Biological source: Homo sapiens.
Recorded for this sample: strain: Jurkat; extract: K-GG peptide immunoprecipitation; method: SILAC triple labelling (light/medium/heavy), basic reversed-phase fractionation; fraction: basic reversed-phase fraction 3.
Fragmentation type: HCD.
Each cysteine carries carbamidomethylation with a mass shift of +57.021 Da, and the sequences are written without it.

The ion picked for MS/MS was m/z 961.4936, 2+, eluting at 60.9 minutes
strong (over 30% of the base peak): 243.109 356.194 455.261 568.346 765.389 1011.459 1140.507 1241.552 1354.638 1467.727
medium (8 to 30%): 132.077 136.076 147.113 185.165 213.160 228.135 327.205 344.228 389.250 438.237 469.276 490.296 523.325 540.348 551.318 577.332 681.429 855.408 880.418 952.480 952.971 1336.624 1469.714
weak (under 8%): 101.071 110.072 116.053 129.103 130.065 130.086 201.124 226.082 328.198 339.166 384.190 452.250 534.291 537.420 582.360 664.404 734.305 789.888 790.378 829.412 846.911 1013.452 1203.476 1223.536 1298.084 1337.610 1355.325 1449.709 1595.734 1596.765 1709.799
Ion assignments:
- imm(Q), 101.071
- a2, 185.165
- b2, 213.160
- int(IN), 228.135
- int(NQ), 243.109
- b3, 327.205
- int(INQ), 356.194
- y3, 389.250
- b4-NH3, 438.237
- b4, 455.261
- int(INQI), 469.276
- y4, 490.296
- a5, 540.348
- b5-NH3, 551.318
- b5, 568.346
- y5, 577.332
- b6-NH3, 664.404
- b6, 681.429
- y7, 765.389
- y14-NH3²⁺, 789.888
- y15-NH3²⁺, 846.911
- y15²⁺, 855.408
- y8, 880.418
- p-H2O²⁺, 952.480
- p-NH3²⁺, 952.971
- y9, 1011.459
- y10, 1140.507
- y11-H2O, 1223.536
- y11, 1241.552
- y12-H2O, 1336.624
- y12-NH3, 1337.610
- y12, 1354.638
- y13-H2O, 1449.709
- y13, 1467.727
- y15, 1709.799
Sequence: VINQILTEMDGMSTKKN
Confidence in the match: 99%
PTMs: none; Calculated monoisotopic mass: 1920.9649 Da; Precursor mass error: +4.0 ppm; Source protein: Transitional endoplasmic reticulum ATPase (VCP, P55072); Residues: 600-616; Organism: Homo sapiens; Precursor neutral mass: 1920.973 Da; Residues whose order the peaks leave open: V1-I2, G11-M12, K15-N17